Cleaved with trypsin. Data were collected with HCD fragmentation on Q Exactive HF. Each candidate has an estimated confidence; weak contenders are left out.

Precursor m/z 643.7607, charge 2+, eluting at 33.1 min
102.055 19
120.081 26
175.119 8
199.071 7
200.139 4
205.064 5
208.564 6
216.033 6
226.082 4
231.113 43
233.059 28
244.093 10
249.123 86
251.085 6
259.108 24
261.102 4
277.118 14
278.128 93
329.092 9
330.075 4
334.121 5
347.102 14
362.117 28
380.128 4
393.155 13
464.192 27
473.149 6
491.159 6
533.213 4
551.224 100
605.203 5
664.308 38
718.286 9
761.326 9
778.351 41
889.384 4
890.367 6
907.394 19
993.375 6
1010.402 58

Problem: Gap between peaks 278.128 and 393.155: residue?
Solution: The separation is 115.027, consistent with aspartate (D) at residue mass 115.027.

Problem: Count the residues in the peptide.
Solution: Peptide length = 11 residues.

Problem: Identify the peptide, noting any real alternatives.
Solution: EFCENLSADCR [99%]

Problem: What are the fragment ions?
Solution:
a_1 102.055
F immonium 120.081
y_1 175.119
internal CE-CO 205.064
internal EN-H2O 226.082
internal CE 233.059
internal EN 244.093
a_2 249.123
internal FC 251.085
b_2-H2O 259.108
y_2-NH3 261.102
b_2 277.118
y_2 278.128
internal CEN-H2O 329.092
internal CEN 347.102
b_3-H2O 362.117
b_3 380.128
y_3 393.155
y_4 464.192
b_4-H2O 491.159
y_5-H2O 533.213
y_5 551.224
b_5-H2O 605.203
y_6 664.308
b_6-H2O 718.286
y_7-NH3 761.326
y_7 778.351
y_8-H2O 889.384
y_8-NH3 890.367
y_8 907.394
y_9-NH3 993.375
y_9 1010.402

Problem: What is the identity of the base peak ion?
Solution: The annotation at m/z 551.224 is y_5, which stands for the last 5 residues (SADCR), charge 1+.

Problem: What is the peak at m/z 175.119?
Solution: Peak m/z 175.119 -> y_1: the last residue (R), charge 1+.

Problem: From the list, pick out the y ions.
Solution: y1, y2, y3, y4, y5, y6, y7, y8 and y9.